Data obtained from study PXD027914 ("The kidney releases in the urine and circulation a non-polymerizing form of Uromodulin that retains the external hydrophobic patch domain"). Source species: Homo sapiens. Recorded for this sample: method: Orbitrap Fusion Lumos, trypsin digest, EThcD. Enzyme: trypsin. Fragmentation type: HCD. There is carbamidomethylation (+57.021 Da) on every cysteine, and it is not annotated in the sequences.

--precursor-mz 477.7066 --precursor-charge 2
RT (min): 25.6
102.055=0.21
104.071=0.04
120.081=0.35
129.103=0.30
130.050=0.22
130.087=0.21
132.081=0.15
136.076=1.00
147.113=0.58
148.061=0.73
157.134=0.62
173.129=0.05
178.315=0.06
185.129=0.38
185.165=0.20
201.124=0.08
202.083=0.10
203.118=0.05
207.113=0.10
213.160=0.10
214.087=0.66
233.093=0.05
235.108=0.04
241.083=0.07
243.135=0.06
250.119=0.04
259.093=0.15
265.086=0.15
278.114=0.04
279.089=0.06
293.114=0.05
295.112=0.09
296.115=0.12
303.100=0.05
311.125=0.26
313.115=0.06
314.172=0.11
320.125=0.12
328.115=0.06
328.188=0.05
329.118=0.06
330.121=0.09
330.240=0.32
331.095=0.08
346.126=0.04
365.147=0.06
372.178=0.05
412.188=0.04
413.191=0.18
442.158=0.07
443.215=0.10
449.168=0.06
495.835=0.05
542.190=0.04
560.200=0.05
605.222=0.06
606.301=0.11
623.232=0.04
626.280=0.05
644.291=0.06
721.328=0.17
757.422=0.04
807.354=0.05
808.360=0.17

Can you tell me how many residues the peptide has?
A total of 8 residues.

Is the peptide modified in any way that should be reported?
None.

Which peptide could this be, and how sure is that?
ALEESNYE - 98%

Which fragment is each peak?
- immonium E, 102.06
- y1-H2O, 130.05
- immonium Y, 136.08
- y1, 148.06
- a2, 157.13
- b2, 185.13
- y2-H2O, 293.11
- y2, 311.13
- b3, 314.17
- int. EES-H2O, 328.12
- int. EES, 346.13
- int. SNY, 365.15
- int. LEE, 372.18
- b4, 443.22
- y5-H2O, 623.23
- b6-H2O, 626.28
- b6, 644.29
- b7, 807.35

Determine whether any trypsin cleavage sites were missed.
No missed sites.

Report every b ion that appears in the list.
b2, b3, b4, b6 and b7.

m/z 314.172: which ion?
You are looking at b3 at m/z 314.172, which corresponds to the first 3 residues (ALE), charge 1+.